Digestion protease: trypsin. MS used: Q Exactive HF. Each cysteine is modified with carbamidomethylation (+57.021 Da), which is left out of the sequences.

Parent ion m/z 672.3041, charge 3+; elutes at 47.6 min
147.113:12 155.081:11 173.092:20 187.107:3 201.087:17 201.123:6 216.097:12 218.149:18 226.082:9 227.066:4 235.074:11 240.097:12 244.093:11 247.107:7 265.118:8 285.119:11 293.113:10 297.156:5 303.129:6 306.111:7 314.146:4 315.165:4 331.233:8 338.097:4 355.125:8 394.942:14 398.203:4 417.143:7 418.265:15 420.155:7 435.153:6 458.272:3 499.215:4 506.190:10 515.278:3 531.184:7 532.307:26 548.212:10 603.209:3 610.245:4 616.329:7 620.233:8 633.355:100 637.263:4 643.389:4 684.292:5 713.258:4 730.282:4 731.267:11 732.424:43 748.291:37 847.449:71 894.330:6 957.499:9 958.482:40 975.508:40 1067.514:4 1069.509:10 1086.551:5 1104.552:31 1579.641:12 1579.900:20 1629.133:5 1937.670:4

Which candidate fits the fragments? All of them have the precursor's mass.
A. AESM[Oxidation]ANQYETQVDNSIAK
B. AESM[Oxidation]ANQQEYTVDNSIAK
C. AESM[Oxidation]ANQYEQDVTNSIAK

C (AESM[Oxidation]ANQYEQDVTNSIAK).

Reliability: very high
Peak assignments: 633.355: y6, 847.449: y8, 732.424: y7, 958.482: y9-NH3, 975.508: y9, 748.291: b7, 1104.552: y10, 532.307: y5, 173.092: a2, 218.149: y2, 201.087: b2, 418.265: y4, 1579.641: b14-H2O, 147.113: y1, 216.097: int. TN, 731.267: b7-NH3, 285.119: int. TNS-H2O, 244.093: int. QD, 235.074: int. SM[Oxidation], 506.190: b5, 293.113: int. YE, 957.499: y9-H2O, 265.118: int. YE-CO, 620.233: b6, 331.233: y3, 306.111: int. SM[Oxidation]A, 420.155: int. SM[Oxidation]AN, 417.143: b4-H2O, 616.329: y6-NH3, 894.330: b8-NH3, 303.129: int. TNS, 201.123: y2-NH3, 435.153: b4, 684.292: b7-CH4SO, 297.156: int. VTN-H2O, 315.165: int. VTN, 730.282: b7-H2O, 314.146: int. ANQ, 603.209: b6-NH3, 515.278: y5-NH3